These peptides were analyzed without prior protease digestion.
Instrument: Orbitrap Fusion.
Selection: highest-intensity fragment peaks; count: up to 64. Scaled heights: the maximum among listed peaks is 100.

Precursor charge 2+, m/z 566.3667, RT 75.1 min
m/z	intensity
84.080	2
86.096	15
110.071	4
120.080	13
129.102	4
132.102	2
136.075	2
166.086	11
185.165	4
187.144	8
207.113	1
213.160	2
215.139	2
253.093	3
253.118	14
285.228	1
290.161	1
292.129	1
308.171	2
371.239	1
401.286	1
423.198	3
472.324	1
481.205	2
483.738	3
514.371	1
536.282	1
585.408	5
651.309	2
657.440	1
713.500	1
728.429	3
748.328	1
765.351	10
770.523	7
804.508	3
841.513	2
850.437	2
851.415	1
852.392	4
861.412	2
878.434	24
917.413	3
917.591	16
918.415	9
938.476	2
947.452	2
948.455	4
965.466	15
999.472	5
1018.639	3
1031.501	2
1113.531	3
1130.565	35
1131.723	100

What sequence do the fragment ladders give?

The neutral mass of the precursor (m/z 566.3667, 2+) is 1130.719 Da.

With water plus a proton (19.018) as the starting point, the y ladder from the C-terminus reads:
y1 132.102: +113.084 = L/I
y3 401.286: +269.184 = maybe L/I + R; order not shown
y4 514.371: +113.085 = L/I
y5 585.408: +71.037 = A
y6 713.500: +128.092 = K
y7 770.523: +57.023 = G
y8 917.591: +147.068 = F
Last y ion to MH+: 214.14 = maybe L/I + T; order not shown

Partial sequence: [gap 214.14]FGKAL[gap 269.184]L. Read L as L or I.

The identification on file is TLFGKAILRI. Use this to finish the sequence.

214.14 Da is TL, whose residues add up to 214.132.
269.184 Da is LR, whose residues add up to 269.185.
Calculated mass 1130.718 Da; observed 1130.719 Da.

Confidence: high, 98%
Peak identities: 84.080: imm K-NH3; 86.096: imm L/I; 120.080: imm F; 132.102: y1; 187.144: a2; 215.139: b2; 401.286: y3; 514.371: y4; 585.408: y5; 713.500: y6; 770.523: y7; 917.591: y8; 1131.723: precursor
Probably mixed in: GIHDLDNISF/2 at m/z 565.78, with 166.086: y1; 253.118: y2; 308.171: b3; 423.198: b4; 536.282: b5; 651.309: b6; 765.351: b7; 878.434: b8; 965.466: b9